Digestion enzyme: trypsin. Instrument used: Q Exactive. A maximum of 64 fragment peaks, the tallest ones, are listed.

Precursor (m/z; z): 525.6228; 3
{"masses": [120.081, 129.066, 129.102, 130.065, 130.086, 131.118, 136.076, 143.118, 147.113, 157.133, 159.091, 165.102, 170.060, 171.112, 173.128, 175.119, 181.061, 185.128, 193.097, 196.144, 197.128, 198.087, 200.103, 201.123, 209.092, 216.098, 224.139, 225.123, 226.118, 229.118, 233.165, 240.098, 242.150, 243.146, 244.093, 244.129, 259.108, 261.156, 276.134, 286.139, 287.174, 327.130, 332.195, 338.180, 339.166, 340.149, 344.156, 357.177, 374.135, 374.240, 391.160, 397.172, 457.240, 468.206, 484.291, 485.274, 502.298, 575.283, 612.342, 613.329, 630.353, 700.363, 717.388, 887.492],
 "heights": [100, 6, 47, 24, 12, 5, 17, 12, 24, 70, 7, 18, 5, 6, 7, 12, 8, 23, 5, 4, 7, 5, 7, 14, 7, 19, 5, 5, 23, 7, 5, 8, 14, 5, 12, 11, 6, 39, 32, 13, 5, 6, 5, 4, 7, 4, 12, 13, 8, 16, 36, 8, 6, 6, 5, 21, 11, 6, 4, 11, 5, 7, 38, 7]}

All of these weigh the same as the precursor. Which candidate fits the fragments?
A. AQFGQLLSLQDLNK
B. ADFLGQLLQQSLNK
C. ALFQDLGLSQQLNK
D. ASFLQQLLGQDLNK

ALFQDLGLSQQLNK (C).

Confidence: secure
Labelled peaks:
147.113,y1 +K
261.156,y2 +N
374.240,y3 +L
502.298,y4 +Q
630.353,y5 +Q
717.388,y6 +S
887.492,y8 +GL
185.128,b2 +AL
332.195,b3 +F
575.283,b5 +QD
129.102,y1-H2O
130.086,y1-NH3
243.146,y2-H2O
244.129,y2-NH3
485.274,y4-NH3
613.329,y5-NH3
700.363,y6-NH3
157.133,a2
143.118,int LG-CO
171.112,int LG
173.128,int LS-CO
198.087,int SQ-H2O
201.123,int LS
216.098,int SQ
229.118,int DL
242.150,int QL
244.093,int QD
276.134,int FQ
286.139,int DLG
344.156,int SQQ
357.177,int QDL
391.160,int FQD
457.240,int LSQQ
120.081,immonium F